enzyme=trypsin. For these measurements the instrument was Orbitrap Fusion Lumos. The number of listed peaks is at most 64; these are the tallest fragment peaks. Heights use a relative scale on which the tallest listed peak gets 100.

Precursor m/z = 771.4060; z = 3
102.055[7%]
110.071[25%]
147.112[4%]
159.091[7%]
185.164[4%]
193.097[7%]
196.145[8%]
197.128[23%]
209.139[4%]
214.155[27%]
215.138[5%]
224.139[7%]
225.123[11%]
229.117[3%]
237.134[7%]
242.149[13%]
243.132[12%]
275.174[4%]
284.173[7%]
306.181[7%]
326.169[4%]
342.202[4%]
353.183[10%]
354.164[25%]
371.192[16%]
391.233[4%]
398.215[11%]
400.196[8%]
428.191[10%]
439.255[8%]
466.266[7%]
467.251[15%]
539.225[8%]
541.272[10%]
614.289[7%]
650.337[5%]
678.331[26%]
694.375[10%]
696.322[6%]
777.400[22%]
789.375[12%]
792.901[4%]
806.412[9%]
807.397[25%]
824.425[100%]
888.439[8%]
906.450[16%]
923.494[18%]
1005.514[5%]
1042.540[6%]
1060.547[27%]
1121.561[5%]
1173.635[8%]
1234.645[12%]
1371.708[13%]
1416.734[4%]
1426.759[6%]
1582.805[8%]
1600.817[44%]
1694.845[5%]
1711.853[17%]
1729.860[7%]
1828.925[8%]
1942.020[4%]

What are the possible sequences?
{"QLELVEPSGWIHVPLTDNHK": "near certain, 99%"}

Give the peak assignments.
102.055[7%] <imm E>
110.071[25%] <imm H>
147.112[4%] <y1>
159.091[7%] <imm W>
185.164[4%] <unassigned>
193.097[7%] <unassigned>
196.145[8%] <unassigned>
197.128[23%] <int(VP)>
209.139[4%] <int(HV-CO)>
214.155[27%] <a2>
215.138[5%] <int(LT)>
224.139[7%] <b2-H2O>
225.123[11%] <b2-NH3>
229.117[3%] <int(VE)>
237.134[7%] <int(HV)>
242.149[13%] <b2>
243.132[12%] <int(LE)>
275.174[4%] <unassigned>
284.173[7%] <y2>
306.181[7%] <unassigned>
326.169[4%] <int(VEP)>
342.202[4%] <int(ELV)>
353.183[10%] <b3-H2O>
354.164[25%] <b3-NH3>
371.192[16%] <b3>
391.233[4%] <unassigned>
398.215[11%] <y3>
400.196[8%] <unassigned>
428.191[10%] <int(PSGW)>
439.255[8%] <int(LVEP)>
466.266[7%] <b4-H2O>
467.251[15%] <b4-NH3>
539.225[8%] <unassigned>
541.272[10%] <int(PSGWI)>
614.289[7%] <y5>
650.337[5%] <unassigned>
678.331[26%] <int(PSGWIH)>
694.375[10%] <b6-H2O>
696.322[6%] <unassigned>
777.400[22%] <unassigned>
789.375[12%] <unassigned>
792.901[4%] <unassigned>
806.412[9%] <y7-H2O>
807.397[25%] <y7-NH3>
824.425[100%] <y7>
888.439[8%] <unassigned>
906.450[16%] <unassigned>
923.494[18%] <y8>
1005.514[5%] <unassigned>
1042.540[6%] <y9-H2O>
1060.547[27%] <y9>
1121.561[5%] <b10-H2O>
1173.635[8%] <y10>
1234.645[12%] <b11-H2O>
1371.708[13%] <b12-H2O>
1416.734[4%] <y12>
1426.759[6%] <unassigned>
1582.805[8%] <y14-H2O>
1600.817[44%] <y14>
1694.845[5%] <unassigned>
1711.853[17%] <y15-H2O>
1729.860[7%] <y15>
1828.925[8%] <y16>
1942.020[4%] <y17>

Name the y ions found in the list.
y1, y2, y3, y5, y7, y8, y9, y10, y12, y14, y15, y16 and y17.

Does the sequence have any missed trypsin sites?
It has none.

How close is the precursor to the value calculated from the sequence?
Since the calculated m/z is 771.4060, the error works out to 0.0 ppm.